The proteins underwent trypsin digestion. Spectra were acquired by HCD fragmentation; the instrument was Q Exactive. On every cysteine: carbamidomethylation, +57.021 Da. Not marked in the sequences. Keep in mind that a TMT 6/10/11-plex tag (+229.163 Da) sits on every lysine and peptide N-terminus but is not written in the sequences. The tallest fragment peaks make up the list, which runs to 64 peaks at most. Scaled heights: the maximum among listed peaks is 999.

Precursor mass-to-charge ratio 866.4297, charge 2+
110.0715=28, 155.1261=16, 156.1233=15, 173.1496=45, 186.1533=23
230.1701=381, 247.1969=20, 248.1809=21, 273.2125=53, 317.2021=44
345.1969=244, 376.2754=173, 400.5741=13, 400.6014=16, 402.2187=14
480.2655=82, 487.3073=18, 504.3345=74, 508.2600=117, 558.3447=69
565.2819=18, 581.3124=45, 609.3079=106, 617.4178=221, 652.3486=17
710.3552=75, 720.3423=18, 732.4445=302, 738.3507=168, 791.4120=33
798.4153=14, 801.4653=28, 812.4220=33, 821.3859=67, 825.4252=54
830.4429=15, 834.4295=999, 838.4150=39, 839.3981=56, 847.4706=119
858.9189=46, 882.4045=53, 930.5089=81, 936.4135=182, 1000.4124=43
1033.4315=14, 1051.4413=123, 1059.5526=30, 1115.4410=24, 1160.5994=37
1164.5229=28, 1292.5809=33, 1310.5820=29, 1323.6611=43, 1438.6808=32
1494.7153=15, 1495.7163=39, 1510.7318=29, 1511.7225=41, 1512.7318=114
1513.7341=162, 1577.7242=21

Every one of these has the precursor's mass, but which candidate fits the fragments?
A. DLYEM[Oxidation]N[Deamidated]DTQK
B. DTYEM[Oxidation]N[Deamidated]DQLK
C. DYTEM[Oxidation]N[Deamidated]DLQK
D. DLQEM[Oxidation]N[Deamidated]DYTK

C
Series b and y, matched ions: 3 for A, 9 for B, 11 for C and 2 for D.

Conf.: near certain, 99%
Peak annotations: [(376.2754, "y1"), (504.3345, "y2"), (617.4178, "y3"), (732.4445, "y4"), (847.4706, "y5"), (345.1969, "b1"), (508.2600, "b2"), (609.3079, "b3"), (738.3507, "b4"), (1000.4124, "b6"), (1115.4410, "b7"), (487.3073, "y2-NH3"), (830.4429, "y5-NH3"), (930.5089, "y6-CH4SO"), (1059.5526, "y7-CH4SO"), (1160.5994, "y8-CH4SO"), (1323.6611, "y9-CH4SO"), (720.3423, "b4-H2O"), (821.3859, "b5-CH4SO"), (936.4135, "b6-CH4SO"), (1051.4413, "b7-CH4SO"), (1164.5229, "b8-CH4SO"), (1292.5809, "b9-CH4SO"), (317.2021, "a1"), (480.2655, "a2"), (581.3124, "a3"), (710.3552, "a4"), (834.4295, "p-CH4SO²⁺"), (230.1701, "tag ion")]